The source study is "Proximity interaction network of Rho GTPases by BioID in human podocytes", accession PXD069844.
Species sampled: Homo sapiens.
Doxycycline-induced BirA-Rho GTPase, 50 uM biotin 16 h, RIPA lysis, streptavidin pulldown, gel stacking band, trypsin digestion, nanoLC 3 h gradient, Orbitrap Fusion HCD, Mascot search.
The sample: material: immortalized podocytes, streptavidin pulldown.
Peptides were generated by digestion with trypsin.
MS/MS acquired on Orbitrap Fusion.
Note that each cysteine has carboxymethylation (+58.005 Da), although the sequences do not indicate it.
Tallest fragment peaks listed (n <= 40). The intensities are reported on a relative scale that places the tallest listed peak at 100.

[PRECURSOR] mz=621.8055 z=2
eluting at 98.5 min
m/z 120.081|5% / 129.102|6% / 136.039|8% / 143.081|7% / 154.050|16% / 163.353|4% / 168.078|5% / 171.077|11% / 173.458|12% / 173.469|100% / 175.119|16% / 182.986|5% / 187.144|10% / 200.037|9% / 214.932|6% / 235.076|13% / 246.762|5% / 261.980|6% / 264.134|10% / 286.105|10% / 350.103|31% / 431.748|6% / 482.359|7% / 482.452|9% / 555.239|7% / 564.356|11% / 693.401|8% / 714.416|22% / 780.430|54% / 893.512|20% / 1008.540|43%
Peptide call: SM[Oxidation]DLSEYIIR [99%]
Modifications: oxidation on M2 | Elemental formula: C53H87N13O19S | Explained intensity: 45% | Neutral mass: 1241.596 Da
Assigned peaks: y6 (780.430), y8 (1008.540), b3 (350.103), y7 (893.512), y1 (175.119), b2 (235.076), b2-CH4SO (171.077), y4 (564.356), b3-CH4SO (286.105), y5 (693.401)